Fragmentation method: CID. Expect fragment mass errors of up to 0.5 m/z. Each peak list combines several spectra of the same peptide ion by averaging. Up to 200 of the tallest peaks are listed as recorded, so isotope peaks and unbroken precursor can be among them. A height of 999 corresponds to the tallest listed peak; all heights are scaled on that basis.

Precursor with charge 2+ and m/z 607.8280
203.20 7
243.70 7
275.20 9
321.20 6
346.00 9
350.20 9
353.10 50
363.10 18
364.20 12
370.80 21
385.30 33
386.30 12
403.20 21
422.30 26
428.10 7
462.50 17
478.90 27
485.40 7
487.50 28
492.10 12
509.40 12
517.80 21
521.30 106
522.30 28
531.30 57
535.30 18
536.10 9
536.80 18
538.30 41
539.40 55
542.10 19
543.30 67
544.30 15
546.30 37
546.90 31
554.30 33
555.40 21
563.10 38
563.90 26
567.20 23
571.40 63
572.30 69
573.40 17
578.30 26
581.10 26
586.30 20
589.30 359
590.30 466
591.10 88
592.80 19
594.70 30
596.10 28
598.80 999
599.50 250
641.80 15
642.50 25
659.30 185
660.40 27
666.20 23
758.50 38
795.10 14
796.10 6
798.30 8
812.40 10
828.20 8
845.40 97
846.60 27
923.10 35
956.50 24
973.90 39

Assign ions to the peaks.
403.20 (y3); 531.30 (y4); 659.30 (y5); 758.50 (y6); 845.40 (y7); 385.30 (y3-H2O); 956.50 (y8-NH3); 353.10 (b3-NH3); 538.30 (b5-H2O); 539.40 (b5-NH3); 598.80 (parent-H2O²⁺); 660.40 (y5 isotope); 846.60 (y7 isotope)

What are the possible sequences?
QLQSVQQQQK (confidence 99%)

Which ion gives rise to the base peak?
That's parent-H2O²⁺ at m/z 598.80, in other words the whole peptide after loss of water.

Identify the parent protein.
Adhesion defective protein 2 (adn2, O94619), residues 263 to 272.

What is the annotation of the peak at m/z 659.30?
The signal at m/z 659.30 corresponds to y5, namely the last 5 residues (QQQQK), charge 1+.

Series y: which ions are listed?
y3, y4, y5, y6 and y7.